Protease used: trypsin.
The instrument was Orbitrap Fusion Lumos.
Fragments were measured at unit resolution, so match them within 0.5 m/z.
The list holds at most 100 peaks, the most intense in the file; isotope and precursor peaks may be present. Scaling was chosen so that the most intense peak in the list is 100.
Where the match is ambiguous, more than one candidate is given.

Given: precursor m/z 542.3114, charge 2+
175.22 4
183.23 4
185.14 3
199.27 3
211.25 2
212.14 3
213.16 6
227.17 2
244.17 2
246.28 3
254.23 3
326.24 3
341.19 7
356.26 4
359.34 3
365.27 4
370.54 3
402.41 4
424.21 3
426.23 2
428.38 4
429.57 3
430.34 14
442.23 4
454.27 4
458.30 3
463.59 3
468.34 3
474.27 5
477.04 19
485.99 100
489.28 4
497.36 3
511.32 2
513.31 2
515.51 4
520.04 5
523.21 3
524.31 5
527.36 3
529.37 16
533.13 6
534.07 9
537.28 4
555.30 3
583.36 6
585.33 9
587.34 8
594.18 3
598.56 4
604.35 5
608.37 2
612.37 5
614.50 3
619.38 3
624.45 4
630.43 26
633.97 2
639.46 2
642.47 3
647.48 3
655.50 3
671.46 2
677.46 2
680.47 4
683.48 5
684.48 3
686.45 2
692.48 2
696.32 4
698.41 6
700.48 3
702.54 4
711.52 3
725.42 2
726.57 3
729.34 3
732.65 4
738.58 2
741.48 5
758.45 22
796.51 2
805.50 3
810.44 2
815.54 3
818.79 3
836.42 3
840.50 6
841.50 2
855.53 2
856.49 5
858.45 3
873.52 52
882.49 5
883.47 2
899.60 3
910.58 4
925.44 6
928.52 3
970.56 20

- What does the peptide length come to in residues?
  Number of residues: 10.

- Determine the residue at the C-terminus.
  The residue is arginine (R).

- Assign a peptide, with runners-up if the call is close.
  LPDQTVALAR (prob. 0.99)

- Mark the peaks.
  175.22 [y1]; 246.28 [y2]; 359.34 [y3]; 430.34 [y4]; 529.37 [y5]; 630.43 [y6]; 758.45 [y7]; 873.52 [y8]; 970.56 [y9]; 485.99 [y9++]; 211.25 [b2]; 326.24 [b3]; 454.27 [b4]; 555.30 [b5]; 725.42 [b7]; 612.37 [y6-H2O]; 741.48 [y7-NH3]; 855.53 [y8-H2O]; 856.49 [y8-NH3]; 477.04 [y9-H2O++]; 537.28 [b5-H2O]; 183.23 [a2]; 426.23 [a4]

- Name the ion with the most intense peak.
  What appears at m/z 485.99 is y9++, namely the last 9 residues (PDQTVALAR), charge 2+.